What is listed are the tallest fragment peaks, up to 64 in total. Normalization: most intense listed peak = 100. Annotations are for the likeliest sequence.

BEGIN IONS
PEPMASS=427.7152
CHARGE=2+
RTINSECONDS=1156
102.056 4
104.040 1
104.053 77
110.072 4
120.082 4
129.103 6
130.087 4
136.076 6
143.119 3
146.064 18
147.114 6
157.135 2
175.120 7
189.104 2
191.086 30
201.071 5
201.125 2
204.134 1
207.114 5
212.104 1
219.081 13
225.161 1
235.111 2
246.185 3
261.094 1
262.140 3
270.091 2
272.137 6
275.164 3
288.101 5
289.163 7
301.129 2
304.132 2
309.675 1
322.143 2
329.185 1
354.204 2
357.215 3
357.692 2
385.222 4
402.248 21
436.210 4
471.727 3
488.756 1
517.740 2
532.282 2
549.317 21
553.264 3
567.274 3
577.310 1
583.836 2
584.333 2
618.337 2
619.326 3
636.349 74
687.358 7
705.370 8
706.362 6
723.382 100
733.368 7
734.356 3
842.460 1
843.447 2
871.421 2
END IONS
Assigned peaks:
imm M: 104.053
imm F: 120.082
y1: 175.120
a2: 191.086
b2-H2O: 201.071
b2: 219.081
y2-NH3: 272.137
y4 2+: 275.164
b3-H2O: 288.101
y2: 289.163
internal SSF-H2O: 304.132
y5-H2O 2+: 309.675
internal SSF: 322.143
y3-NH3: 385.222
y3: 402.248
y4: 549.317
y5-H2O: 618.337
y5-NH3: 619.326
y5: 636.349
y6-H2O: 705.370
y6-NH3: 706.362
y6: 723.382
Rank 1: MSSFLNR (secure, 99%)
Mods: none
Formula: C36H59N11O11S
Theoretical neutral mass: 853.4116 Da
Explained intensity: 75%
Backbone bonds with an ion: 6 of 6
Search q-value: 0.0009
From protein: Cell shape-determining protein MreB (mreB, A0A4P6HS81)
Precursor neutral mass: 853.416 Da

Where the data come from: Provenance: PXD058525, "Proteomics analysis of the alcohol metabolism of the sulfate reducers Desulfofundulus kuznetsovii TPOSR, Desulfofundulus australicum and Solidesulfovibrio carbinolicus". The sample: material: cells; genotype: wild type; treatment: electron donor: ethanol; dose: 20 mM; medium: sulfate basal medium with cobalt and vitamin B12; time: mid-exponential phase. The digestion used trypsin. Fragmentation: HCD; instrument: Orbitrap Exploris 480.